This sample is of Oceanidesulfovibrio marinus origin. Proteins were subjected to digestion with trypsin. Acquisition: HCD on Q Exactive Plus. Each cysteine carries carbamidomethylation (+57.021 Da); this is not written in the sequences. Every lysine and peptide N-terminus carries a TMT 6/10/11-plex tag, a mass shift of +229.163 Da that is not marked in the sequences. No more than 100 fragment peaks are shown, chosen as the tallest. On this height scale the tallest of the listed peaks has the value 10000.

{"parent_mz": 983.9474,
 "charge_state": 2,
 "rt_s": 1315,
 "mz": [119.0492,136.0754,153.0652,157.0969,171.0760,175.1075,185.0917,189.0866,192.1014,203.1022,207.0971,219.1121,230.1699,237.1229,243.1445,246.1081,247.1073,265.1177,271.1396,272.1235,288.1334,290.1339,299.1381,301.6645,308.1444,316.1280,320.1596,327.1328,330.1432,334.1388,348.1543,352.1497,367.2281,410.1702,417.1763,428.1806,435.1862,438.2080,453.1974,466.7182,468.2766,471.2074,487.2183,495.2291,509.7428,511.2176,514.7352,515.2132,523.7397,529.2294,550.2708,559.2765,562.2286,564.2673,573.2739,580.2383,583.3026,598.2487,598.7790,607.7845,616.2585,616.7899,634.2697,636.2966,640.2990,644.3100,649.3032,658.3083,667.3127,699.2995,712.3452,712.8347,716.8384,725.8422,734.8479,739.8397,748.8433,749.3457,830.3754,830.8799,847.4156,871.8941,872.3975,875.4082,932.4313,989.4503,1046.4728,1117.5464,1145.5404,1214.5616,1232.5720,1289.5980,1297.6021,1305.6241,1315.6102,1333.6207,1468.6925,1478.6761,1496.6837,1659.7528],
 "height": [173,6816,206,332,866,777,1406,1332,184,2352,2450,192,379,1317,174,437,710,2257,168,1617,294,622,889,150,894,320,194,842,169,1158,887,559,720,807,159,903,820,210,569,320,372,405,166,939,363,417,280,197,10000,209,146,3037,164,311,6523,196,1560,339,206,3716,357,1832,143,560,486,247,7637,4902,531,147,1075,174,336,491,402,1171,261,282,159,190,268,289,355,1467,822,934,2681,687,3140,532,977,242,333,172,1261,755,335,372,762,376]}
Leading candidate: HTDEYGGGVSTYYTTS 99%
PTMs: only the fixed ones; Chemical formula: C83[13C]4H124N19[15N]O32; Calculated monoisotopic mass: 1965.8795 Da; Error: +0.4 ppm; Protein's organism: Oceanidesulfovibrio marinus; Precursor neutral mass: 1965.880 Da; Peptide ends: one end was not made by the enzyme
Assigned peaks:
136.0754  Imm-Y
157.0969  internal-GV
175.1075  internal-TT-CO
185.0917  internal-TT-H2O
189.0866  y(2)-H2O
203.1022  internal-TT
207.0971  y(2)
230.1699  intact tag
237.1229  internal-TY-CO
247.1073  internal-TY-H2O
265.1177  internal-TY
271.1396  internal-GGGV
290.1339  y(3)-H2O
299.1381  internal-YY-CO
308.1444  y(3)
327.1328  internal-YY
334.1388  internal-STY-H2O
352.1497  internal-STY
367.2281  b(1)
410.1702  internal-TYY-H2O
428.1806  internal-TYY
453.1974  y(4)-H2O
468.2766  b(2)
471.2074  y(4)
514.7352  b(8)-H2O^2
515.2132  internal-STYY
523.7397  b(8)^2
529.2294  internal-TYYT
564.2673  b(9)-H2O^2
573.2739  b(9)^2
583.3026  b(3)
607.7845  b(10)-H2O^2
616.2585  y(5)-H2O
616.7899  b(10)^2
634.2697  y(5)
658.3083  b(11)-H2O^2
667.3127  b(11)^2
712.3452  b(4)
739.8397  b(12)-H2O^2
748.8433  b(12)^2
749.3457  b(12)^2 M+1
830.3754  b(13)^2
830.8799  b(13)^2 M+1
847.4156  a(5)
871.8941  b(14)-H2O^2
872.3975  b(14)-H2O^2 M+1
875.4082  b(5)
932.4313  b(6)
989.4503  b(7)
1046.4728  b(8)
1117.5464  a(9)
1145.5404  b(9)
1214.5616  b(10)-H2O
1232.5720  b(10)
1305.6241  a(11)
1315.6102  b(11)-H2O
1333.6207  b(11)
1468.6925  a(12)
1478.6761  b(12)-H2O
1496.6837  b(12)
1659.7528  b(13)